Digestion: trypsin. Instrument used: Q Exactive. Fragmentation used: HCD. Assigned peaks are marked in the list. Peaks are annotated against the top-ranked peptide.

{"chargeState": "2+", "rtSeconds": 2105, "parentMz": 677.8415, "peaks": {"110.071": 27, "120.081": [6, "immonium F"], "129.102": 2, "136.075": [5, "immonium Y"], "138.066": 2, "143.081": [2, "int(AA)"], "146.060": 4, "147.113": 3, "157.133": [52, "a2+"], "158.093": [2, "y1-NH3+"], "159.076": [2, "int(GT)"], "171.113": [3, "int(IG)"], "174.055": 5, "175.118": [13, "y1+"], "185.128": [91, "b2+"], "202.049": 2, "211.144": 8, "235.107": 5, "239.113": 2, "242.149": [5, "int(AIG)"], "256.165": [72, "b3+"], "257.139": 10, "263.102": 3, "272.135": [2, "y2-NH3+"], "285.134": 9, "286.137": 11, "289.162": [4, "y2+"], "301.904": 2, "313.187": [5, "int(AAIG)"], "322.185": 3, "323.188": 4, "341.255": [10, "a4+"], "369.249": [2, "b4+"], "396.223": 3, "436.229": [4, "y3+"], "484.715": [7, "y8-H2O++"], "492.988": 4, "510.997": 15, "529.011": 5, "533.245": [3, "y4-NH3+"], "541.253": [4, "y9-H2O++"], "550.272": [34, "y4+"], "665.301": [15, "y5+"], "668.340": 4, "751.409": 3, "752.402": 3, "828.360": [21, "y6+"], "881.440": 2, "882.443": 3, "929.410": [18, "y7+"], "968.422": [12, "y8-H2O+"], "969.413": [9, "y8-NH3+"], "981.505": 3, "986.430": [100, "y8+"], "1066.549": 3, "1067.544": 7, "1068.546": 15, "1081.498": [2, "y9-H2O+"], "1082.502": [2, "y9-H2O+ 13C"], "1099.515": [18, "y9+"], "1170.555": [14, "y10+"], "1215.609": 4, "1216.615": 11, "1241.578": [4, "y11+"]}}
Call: LAAIGTYDNFNR (0.99)
Elemental formula: C60H91N17O19
Monoisotopic mass: 1353.6677 Da
Mass error: +0.5 ppm
Residues whose order the peaks leave open: none